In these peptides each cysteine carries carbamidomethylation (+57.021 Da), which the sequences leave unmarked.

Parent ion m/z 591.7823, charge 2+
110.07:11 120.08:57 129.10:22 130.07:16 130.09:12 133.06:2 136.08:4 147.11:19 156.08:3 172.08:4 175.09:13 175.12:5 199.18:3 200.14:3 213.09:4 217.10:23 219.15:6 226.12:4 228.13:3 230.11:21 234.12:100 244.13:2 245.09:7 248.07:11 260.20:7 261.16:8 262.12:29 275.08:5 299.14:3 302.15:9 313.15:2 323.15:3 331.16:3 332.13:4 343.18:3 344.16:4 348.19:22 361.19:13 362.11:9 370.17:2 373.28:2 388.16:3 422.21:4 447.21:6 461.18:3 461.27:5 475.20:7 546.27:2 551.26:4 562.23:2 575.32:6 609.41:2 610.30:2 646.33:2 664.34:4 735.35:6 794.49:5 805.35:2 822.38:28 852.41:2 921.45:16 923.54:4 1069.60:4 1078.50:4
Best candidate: NFVSCNISNK (prob. 0.99)
Modifications: only the fixed ones
Molecular formula: C49H79N15O17S
Monoisotopic mass: 1181.5499 Da
Share of listed intensity explained: 67%
Observed mass: 1181.550 Da
Stretches of unproven order: N1-F2
Annotation: y1 (147.11), y2 (261.16), y3 (348.19), y4 (461.27), y5 (575.32), y6 (735.35), y7 (822.38), y8 (921.45), b2 (262.12), b3 (361.19), y1-H2O (129.10), y1-NH3 (130.09), y2-NH3 (244.13), y3-NH3 (331.16), y7-NH3 (805.35), b2-NH3 (245.09), b3-H2O (343.18), b3-NH3 (344.16), a2 (234.12), int NI-CO (200.14), int NI (228.13), int SC (248.07), int CN (275.08), int SCN (362.11), int CNI (388.16), int VSCN (461.18), int SCNI (475.20), imm(F) (120.08)

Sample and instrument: Species listed for the study: Spodoptera frugiperda and Trichoplusia ni. Digestion was done with trypsin. Fragment peaks have been charge-reduced to 1+ wherever their charge could be determined.